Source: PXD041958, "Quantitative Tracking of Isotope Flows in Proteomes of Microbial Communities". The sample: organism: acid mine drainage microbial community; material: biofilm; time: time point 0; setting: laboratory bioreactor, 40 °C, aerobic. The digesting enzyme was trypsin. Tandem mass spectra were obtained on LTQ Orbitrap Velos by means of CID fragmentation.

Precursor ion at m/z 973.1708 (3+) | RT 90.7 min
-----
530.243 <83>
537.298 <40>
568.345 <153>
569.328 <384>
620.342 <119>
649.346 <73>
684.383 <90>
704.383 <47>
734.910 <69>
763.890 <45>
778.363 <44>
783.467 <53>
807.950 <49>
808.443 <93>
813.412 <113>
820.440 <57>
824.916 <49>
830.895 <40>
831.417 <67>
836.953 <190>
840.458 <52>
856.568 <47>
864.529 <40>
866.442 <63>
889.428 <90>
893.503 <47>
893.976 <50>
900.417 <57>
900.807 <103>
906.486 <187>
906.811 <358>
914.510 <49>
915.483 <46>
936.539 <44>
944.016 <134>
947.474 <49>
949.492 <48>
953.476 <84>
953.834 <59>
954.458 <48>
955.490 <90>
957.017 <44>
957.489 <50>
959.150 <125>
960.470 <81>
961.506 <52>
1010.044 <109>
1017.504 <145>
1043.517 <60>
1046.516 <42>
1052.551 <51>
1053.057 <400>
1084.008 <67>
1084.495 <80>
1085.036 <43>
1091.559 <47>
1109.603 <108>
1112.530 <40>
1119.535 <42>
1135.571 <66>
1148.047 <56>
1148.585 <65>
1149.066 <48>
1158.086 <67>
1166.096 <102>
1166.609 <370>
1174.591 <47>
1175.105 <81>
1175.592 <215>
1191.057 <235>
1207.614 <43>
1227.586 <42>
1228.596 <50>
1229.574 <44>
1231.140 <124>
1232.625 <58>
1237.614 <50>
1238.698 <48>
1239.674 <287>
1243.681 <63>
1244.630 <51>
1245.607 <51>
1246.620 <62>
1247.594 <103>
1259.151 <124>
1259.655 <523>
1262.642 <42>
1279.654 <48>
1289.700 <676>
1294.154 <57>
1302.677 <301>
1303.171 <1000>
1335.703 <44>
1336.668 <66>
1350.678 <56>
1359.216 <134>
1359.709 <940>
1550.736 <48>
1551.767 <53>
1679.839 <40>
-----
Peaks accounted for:
* 569.328 = y5
* 783.467 = y7 +TL
* 914.510 = y8 +M
* 1239.674 = y11 +PVE
* 620.342 = y11^2
* 684.383 = y12^2 +K
* 734.910 = y13^2 +T
* 808.443 = y14^2 +F
* 836.953 = y15^2 +G
* 893.503 = y16^2 +L
* 944.016 = y17^2 +T
* 1053.057 = y19^2 +SM
* 1109.603 = y20^2 +L
* 1166.609 = y21^2 +N
* 1231.140 = y22^2 +Q(+0.98)
* 1259.655 = y23^2 +G
* 1303.171 = y24^2 +S
* 1359.709 = y25^2 +L
* 906.811 = y25^3
* 949.492 = y26^3 +Q
* 813.412 = b8
* 1245.607 = b12
* 1550.736 = b15 +GFT
* 1175.105 = b22^2
* 1336.668 = b25^2 +PPQ(+0.98)
* 1158.086 = y21-NH3^2
* 1294.154 = y24-H2O^2
* 1350.678 = y25-H2O^2
* 1227.586 = b12-H2O
* 1228.596 = b12-NH3
* 831.417 = b16-NH3^2
* 1166.096 = b22-H2O^2
* 1246.620 = b12 iso1
ID: AQLSGQ(+0.98)NLSMTLGFTKPVEMTLPPQ(+0.98)VK
ID confidence: likely
Also possible: AQLSGQN(+0.98)LSMTLGFTKPVEMTLPPQ(+0.98)VK, unlikely; AQ(+0.98)LSGQNLSMTLGFTKPVEMTLPPQ(+0.98)VK, unlikely
Observed mass: 2916.491 Da